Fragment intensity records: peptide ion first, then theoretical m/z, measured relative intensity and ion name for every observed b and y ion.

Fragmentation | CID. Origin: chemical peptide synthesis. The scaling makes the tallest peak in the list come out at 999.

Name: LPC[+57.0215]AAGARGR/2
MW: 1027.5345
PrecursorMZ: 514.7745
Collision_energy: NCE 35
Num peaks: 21
175.119 120 y1
211.144 80 b2
232.140 110 y2
258.654 20 y5^2
294.172 30 y6^2
329.691 190 y7^2
371.175 150 b3
388.242 60 y3
399.208 40 b8^2
409.706 450 y8^2
427.719 80 b9^2
442.212 200 b4
458.233 999 y9^2
459.279 569 y4
570.270 350 b6
587.337 150 y6
641.308 290 b7
658.374 190 y7
797.409 80 b8
818.405 120 y8
854.430 130 b9

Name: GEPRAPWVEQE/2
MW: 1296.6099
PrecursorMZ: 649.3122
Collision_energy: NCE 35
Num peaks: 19
276.119 70 y2
405.162 80 y3
440.225 90 b4
447.235 30 b8^2
504.230 80 y4
507.754 10 y8^2
511.262 230 b5
511.756 130 b9^2
556.280 999 y9^2
575.786 979 b10^2
620.801 70 y10^2
690.309 20 y5
787.362 210 y6
794.394 220 b7
858.399 110 y7
893.463 539 b8
1022.505 270 b9
1111.553 70 y9
1150.564 30 b10

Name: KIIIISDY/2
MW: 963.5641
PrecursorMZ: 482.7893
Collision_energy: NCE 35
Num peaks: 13
182.081 280 y1
242.186 20 b2
297.108 120 y2
355.270 200 b3
384.140 709 y3
392.252 40 b7^2
468.354 320 b4
497.224 270 y4
581.438 999 b5
610.308 220 y5
668.471 130 b6
723.392 50 y6
783.497 360 b7

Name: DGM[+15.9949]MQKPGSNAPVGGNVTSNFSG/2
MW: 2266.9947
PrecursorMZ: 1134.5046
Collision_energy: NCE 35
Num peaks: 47
424.183 23 y4
451.132 81 b4
511.215 58 y5
567.239 23 b11^2
579.190 232 b5
612.262 163 y6
615.766 12 b12^2
665.300 23 b13^2
707.285 232 b6
711.331 46 y7
722.321 23 b15^2
779.343 23 b16^2
804.338 35 b7
825.374 46 y8
828.877 70 b17^2
845.413 35 y18^2
861.359 337 b8
879.401 81 b18^2
882.395 46 y9
909.442 70 y19^2
922.917 128 b19^2
939.417 523 y10
948.391 163 b9
974.963 70 y20^2
979.938 279 b20^2
1038.485 35 y11
1048.480 139 y21^2
1053.473 697 b21^2
1062.434 302 b10
1076.991 232 y22^2
1096.989 418 b22^2
1135.538 23 y12
1206.575 302 y13
1230.524 23 b12
1320.618 81 y14
1329.593 906 b13
1386.614 116 b14
1407.650 70 y15
1443.635 128 b15
1464.671 35 y16
1557.678 151 b16
1561.724 999 y17
1656.747 372 b17
1689.819 163 y18
1757.795 197 b18
1817.878 23 y19
1844.827 81 b19

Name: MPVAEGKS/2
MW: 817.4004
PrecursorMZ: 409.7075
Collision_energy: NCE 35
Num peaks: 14
229.101 120 b2
291.166 190 y3
295.661 90 y6^2
328.169 320 b3
344.187 999 y7^2
357.186 200 b7^2
399.206 80 b4
420.209 100 y4
491.246 370 y5
528.249 190 b5
585.270 90 b6
590.314 460 y6
687.367 899 y7
713.365 140 b7

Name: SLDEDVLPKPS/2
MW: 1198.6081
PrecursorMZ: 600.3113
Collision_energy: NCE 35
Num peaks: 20
201.123 30 b2
203.103 120 y2
316.150 30 b3
331.198 60 y3
428.250 999 y4
445.193 60 b4
499.264 20 b9^2
500.253 80 y9^2
541.334 519 y5
547.790 110 b10^2
556.795 40 y10^2
560.220 70 b5
640.403 120 y6
659.288 290 b6
755.430 240 y7
772.372 709 b7
869.425 60 b8
884.472 60 y8
997.520 170 b9
999.499 230 y9

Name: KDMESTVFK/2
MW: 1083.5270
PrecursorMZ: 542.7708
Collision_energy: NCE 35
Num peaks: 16
244.129 50 b2
294.181 130 y2
375.170 20 b3
393.250 20 y3
421.210 10 y7^2
469.718 20 b8^2
494.297 20 y4
504.212 40 b4
581.329 150 y5
591.244 10 b5
692.292 20 b6
710.372 130 y6
791.360 200 b7
841.412 400 y7
938.429 220 b8
956.439 999 y8

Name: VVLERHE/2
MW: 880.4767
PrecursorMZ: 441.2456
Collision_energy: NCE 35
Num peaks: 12
148.060 20 y1
199.144 310 b2
285.119 50 y2
312.228 40 b3
342.177 629 y5^2
367.719 110 b6^2
391.711 240 y6^2
570.263 200 y4
597.372 70 b5
683.347 999 y5
734.431 60 b6
782.416 40 y6

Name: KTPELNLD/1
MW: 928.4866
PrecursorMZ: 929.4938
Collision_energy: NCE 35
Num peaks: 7
456.245 40 b4
474.256 40 y4
569.329 80 b5
683.372 160 b6
700.351 999 y6
796.456 390 b7
801.399 240 y7

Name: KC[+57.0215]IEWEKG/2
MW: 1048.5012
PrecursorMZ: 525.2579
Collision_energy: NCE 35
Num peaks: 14
204.134 217 y2
289.133 87 b2
333.177 87 y3
402.217 130 b3
423.694 65 b6^2
461.210 174 y7^2
487.742 43 b7^2
519.256 500 y4
531.260 87 b4
648.299 195 y5
717.339 174 b5
761.383 261 y6
846.381 999 b6
921.413 934 y7

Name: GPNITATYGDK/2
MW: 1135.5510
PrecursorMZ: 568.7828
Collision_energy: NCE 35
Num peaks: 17
262.140 10 y2
269.124 90 b3
319.161 50 y3
382.208 230 b4
482.225 80 y4
483.256 160 b5
491.746 20 y9^2
540.272 70 y10^2
554.293 80 b6
583.272 120 y5
654.309 320 y6
655.341 100 b7
755.357 999 y7
818.404 20 b8
868.441 160 y8
982.484 90 y9
990.453 20 b10